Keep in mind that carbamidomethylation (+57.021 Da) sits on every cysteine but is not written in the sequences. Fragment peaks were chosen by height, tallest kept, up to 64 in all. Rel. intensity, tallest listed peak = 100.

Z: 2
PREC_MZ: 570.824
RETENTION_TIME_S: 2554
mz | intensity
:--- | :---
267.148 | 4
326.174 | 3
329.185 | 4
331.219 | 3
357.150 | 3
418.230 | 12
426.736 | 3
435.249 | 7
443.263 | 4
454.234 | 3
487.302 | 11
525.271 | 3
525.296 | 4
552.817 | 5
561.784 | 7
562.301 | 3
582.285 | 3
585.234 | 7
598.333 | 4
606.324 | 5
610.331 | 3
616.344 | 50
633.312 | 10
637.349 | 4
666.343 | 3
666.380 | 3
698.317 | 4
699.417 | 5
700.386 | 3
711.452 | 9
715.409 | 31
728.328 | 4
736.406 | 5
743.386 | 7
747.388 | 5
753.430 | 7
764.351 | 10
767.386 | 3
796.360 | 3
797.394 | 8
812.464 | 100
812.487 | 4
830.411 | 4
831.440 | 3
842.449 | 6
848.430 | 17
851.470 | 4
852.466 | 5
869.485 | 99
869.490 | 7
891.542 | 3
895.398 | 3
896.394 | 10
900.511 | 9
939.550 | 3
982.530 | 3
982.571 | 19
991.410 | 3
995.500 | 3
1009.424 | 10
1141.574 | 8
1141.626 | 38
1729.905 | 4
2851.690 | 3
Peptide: GTLGPVEQALR
How sure: 50%
Also possible: GTIGPVEQALR (confidence 50%)
The I/L forms fit the peaks equally well.
Measured neutral mass: 1139.633 Da
Peak assignments (top candidate):
487.302 y4
616.344 y5
715.409 y6
812.464 y7
869.485 y8
435.249 y8++
982.571 y9
329.185 b4
525.296 b6
598.333 y5-H2O
851.470 y8-H2O
852.466 y8-NH3
426.736 y8-NH3++
562.301 precursor-NH3++
326.174 internal-PVE
454.234 internal-PVEQ
525.271 internal-PVEQA

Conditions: Sampled organism(s): Adineta vaga. Sample conditions: material: whole animal soluble protein extract. Peptides were produced with trypsin as the protease. The instrument used was timsTOF Pro.